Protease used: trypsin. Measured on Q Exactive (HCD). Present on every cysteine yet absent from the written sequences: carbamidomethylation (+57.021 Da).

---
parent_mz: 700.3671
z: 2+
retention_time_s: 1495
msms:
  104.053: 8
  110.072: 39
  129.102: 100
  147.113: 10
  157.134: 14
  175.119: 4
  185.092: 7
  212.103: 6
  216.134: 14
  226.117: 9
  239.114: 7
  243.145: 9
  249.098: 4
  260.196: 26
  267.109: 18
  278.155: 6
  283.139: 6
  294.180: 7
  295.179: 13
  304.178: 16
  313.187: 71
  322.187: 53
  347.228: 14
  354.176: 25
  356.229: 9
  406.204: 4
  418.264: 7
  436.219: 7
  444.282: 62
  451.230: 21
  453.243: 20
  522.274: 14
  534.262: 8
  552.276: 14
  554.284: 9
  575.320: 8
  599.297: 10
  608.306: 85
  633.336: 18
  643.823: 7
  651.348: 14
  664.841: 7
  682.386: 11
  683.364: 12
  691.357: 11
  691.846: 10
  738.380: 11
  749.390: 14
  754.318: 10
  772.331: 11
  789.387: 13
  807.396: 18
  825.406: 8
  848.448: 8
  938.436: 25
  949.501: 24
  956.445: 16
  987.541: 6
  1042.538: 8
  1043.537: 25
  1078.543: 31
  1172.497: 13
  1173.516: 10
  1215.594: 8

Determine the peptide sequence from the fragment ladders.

The precursor appears at m/z 700.3671 with charge 2+; its neutral mass is 1398.720 Da.

y ions read from the C-terminal end; the starting point is water plus a proton (19.018):
y2 260.196: +241.178 = a gap (could be K + L/I, in either order)
y3 347.228: +87.032 = S
y4 444.282: +97.054 = P
y5 575.320: +131.038 = M
y7 749.390: +174.070 = a mass that would fit S + S
y8 848.448: +99.058 = V
y9 949.501: +101.053 = T
y10 1078.543: +129.042 = E
y11 1215.594: +137.051 = H
From the final y ion to the full peptide (MH+): 184.13 = a gap (could be A + L/I, in either order)

Take a proton (1.007) as the start and read the b series from the N-terminus:
b? 322.187: +321.180 = an unassigned stretch
b? 451.230: +129.043 = E
b? 552.276: +101.046 = T
b? 651.348: +99.072 = V
b? 738.380: +87.032 = S
b? 825.406: +87.026 = S
b? 956.445: +131.039 = M

So far the sequence reads [184.13 Da]HETVSSMPS[241.178 Da], with masses in place of the unread parts.

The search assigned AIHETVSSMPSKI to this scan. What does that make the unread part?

The gap of 184.13 is AI, calculated 184.121.
The gap of 241.178 is KI, calculated 241.179.
The whole peptide comes to 1398.718 Da, against 1398.720 measured.

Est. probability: 99%
Identified fragments: M immonium 104.05, H immonium 110.07, a2 157.13, int(PS) 185.09, int(SK) 216.13, int(HE-CO) 239.11, int(HE-H2O) 249.10, y2 260.20, int(HE) 267.11, b3-H2O 304.18, int(PSK) 313.19, b3 322.19, y3 347.23, y4 444.28, b4 451.23, b5-H2O 534.26, b5 552.28, y5 575.32, y11-H2O^2+ 599.30, y11^2+ 608.31, b6-H2O 633.34, b6 651.35, y12^2+ 664.84, precursor-H2O^2+ 691.36, precursor-NH3^2+ 691.85, b7 738.38, y7 749.39, b8-H2O 807.40, b8 825.41, y8 848.45, b9-H2O 938.44, y9 949.50, b9 956.45, y10 1078.54, y11 1215.59